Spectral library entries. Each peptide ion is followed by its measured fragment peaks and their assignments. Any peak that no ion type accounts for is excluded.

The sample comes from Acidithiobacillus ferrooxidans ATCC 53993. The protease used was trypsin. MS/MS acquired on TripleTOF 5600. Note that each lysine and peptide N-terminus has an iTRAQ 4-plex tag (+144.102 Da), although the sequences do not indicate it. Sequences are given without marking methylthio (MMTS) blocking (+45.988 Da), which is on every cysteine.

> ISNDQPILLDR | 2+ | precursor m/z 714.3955
(230.197 103)(a1) (273.119 94)(y2-NH3)
(459.276 70)(b3) (499.296 72)(y4-NH3)
(516.319 115)(y4) (556.294 173)(b4-H2O)
(574.293 435)(b4) (685.325 169)(b5-NH3)
(702.359 363)(b5) (709.411 128)(y6-NH3)
(726.450 501)(y6) (836.500 94)(y7-H2O)
(837.477 298)(y7-NH3) (854.497 607)(y7)
(912.485 136)(b7) (952.499 73)(y8-NH3)
(969.548 128)(y8) (1025.560 72)(b8)
(1083.558 198)(y9) (1152.604 200)(y10-H2O)
(1170.598 999)(y10) (1427.795 967)(prec)
Posterior probability: 99%

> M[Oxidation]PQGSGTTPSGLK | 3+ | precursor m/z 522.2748
(145.112 239)(intact tag) (224.105 102)(int PSG-H2O)
(242.113 127)(int PSG) (291.219 565)(y1)
(292.150 551)(b1) (404.298 200)(y2)
(444.251 91)(y8-NH3++) (453.261 137)(b3-CH4SO)
(461.323 312)(y3) (548.346 999)(y4)
(574.288 141)(b4) (643.300 183)(b5-H2O)
(645.398 765)(y5) (661.301 107)(b5)
(718.335 88)(b6) (801.356 215)(b7-H2O)
(829.495 113)(y7-H2O)
Posterior probability: 99%

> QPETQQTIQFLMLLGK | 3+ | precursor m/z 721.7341
(120.082 183)(Imm-F) (245.128 127)(int LM)
(273.170 414)(b1) (291.216 385)(y1)
(348.234 999)(y2) (389.214 130)(int IQF)
(461.317 533)(y3) (471.269 107)(a3)
(499.259 366)(b3) (574.401 372)(y4)
(582.298 223)(b4-H2O) (600.306 294)(b4)
(705.435 304)(y5) (710.347 155)(b5-H2O)
(728.367 424)(b5) (818.522 188)(y6)
(856.427 349)(b6) (939.451 356)(b7-H2O)
(957.468 423)(b7) (965.588 215)(y7)
(1052.542 153)(b8-H2O) (1070.547 227)(b8)
(1076.620 92)(y8-NH3) (1093.642 165)(y8)
(1198.613 158)(b9)
Posterior probability: 99%

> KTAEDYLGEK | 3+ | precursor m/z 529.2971
(209.158 101)(b1++) (291.219 591)(y1)
(359.722 252)(b4++) (420.251 202)(y2)
(477.280 879)(y3) (490.353 115)(a2)
(499.243 126)(y7++) (590.366 352)(y4)
(718.428 184)(b4) (753.432 152)(y5)
(833.461 999)(b5)
Posterior probability: 99%